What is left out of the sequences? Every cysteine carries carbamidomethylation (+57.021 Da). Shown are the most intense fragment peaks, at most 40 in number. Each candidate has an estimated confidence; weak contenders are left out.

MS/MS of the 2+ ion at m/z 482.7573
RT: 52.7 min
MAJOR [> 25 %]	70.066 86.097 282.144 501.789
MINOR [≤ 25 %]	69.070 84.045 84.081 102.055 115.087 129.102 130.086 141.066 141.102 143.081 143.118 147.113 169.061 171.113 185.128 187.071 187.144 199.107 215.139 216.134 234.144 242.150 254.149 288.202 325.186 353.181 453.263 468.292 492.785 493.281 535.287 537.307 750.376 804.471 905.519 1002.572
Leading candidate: TLSYPDLR
Certainty: 40%
Could also be: LQPTSFGSK (5%)
Another sequence also explains some of the peaks.
Neutral mass: 963.500 Da
Annotation (top candidate): 70.066: P immonium, 86.097: L/I immonium, 187.144: a2, 215.139: b2, 288.202: y2, 750.376: y6
Another precursor seems to contribute: EGIAAPTIRPGFSK, 3+, precursor 481.94. Ions: 147.113: y1, 187.071: b2, 234.144: y2, 535.287: y5, 804.471: y7, 905.519: y8, 1002.572: y9

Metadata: Species sampled: Segatella baroniae B14. Digested with trypsin. For these measurements the instrument was Q Exactive HF and fragmentation was done by HCD.